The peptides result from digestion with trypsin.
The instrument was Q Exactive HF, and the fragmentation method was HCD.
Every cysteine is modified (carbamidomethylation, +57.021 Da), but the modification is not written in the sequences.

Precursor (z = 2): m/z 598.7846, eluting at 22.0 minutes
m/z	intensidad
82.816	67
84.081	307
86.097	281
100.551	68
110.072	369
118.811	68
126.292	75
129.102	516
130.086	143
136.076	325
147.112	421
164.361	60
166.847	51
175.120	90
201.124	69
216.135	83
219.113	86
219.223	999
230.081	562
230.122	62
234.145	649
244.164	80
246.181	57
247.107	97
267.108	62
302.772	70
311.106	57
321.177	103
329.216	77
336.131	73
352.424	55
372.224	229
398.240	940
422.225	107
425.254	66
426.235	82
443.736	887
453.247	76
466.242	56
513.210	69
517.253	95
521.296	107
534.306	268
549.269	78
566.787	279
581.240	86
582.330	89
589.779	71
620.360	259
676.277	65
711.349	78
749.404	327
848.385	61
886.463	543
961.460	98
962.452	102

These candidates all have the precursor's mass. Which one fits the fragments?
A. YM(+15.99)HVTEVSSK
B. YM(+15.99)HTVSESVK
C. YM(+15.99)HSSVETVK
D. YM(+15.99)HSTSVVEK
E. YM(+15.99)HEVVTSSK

Option: E; peptide: YM(+15.99)HEVVTSSK. Matching the b and y ions to the spectrum gives 8 for A, 7 for B, 7 for C, 6 for D and 12 for E.

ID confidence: confident, 99%
Marked peaks: 147.112 -> y1; 234.145 -> y2; 321.177 -> y3; 422.225 -> y4; 521.296 -> y5; 620.360 -> y6; 749.404 -> y7; 886.463 -> y8; 443.736 -> y8 2+; 517.253 -> y9 2+; 311.106 -> b2; 676.277 -> b5; 129.102 -> y1-H2O; 130.086 -> y1-NH3; 216.135 -> y2-H2O; 247.107 -> b2-CH4SO; 513.210 -> b4-CH4SO; 711.349 -> b6-CH4SO; 566.787 -> precursor-CH4SO 2+; 589.779 -> precursor-H2O 2+; 201.124 -> int. VT; 267.108 -> int. HE; 84.081 -> imm(K-NH3); 110.072 -> imm(H); 136.076 -> imm(Y)